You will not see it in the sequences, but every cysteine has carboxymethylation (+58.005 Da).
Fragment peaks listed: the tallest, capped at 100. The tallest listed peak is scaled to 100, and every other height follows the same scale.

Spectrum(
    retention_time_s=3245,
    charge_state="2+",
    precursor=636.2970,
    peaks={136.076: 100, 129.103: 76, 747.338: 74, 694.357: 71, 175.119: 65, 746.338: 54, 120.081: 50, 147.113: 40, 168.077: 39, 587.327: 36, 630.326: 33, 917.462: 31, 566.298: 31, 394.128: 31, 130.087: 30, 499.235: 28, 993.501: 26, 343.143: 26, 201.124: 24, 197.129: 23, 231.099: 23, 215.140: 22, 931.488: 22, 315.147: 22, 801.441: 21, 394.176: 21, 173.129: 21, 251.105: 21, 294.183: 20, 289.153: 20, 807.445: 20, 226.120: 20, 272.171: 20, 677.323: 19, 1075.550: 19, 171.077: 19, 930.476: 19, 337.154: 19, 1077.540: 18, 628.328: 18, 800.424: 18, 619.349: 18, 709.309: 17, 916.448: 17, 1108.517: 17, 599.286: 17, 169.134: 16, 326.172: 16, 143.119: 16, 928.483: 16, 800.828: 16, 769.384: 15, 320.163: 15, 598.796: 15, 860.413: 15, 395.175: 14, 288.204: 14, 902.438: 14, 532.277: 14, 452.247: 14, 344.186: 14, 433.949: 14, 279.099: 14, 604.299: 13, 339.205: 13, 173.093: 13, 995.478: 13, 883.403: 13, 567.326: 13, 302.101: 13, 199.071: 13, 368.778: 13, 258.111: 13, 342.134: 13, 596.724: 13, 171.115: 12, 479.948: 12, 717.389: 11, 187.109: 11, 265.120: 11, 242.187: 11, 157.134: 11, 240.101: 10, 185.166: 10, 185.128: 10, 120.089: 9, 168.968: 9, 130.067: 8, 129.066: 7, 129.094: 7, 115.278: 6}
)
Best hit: YDDALQLYDR 50% / YDDAIQLYDR 50%
I/L variants: identical fragment masses.
Measured neutral mass: 1270.579 Da
Interpreted peaks, taking the likeliest candidate: Y immonium at 136.08, y5 at 694.36, y1 at 175.12, y4 at 566.30, b3 at 394.13, y8 at 993.50, a2 at 251.11, y6 at 807.45, y5-NH3 at 677.32, y9 at 1108.52, b2 at 279.10, internal-DDA at 302.10

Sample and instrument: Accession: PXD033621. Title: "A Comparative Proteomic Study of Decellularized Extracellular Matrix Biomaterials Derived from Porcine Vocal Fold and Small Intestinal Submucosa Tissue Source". Species sampled: Sus scrofa. Sample details: material: vocal fold; treatment: decellularized. The proteins underwent trypsin digestion. Measurements were performed with Orbitrap Fusion as the instrument.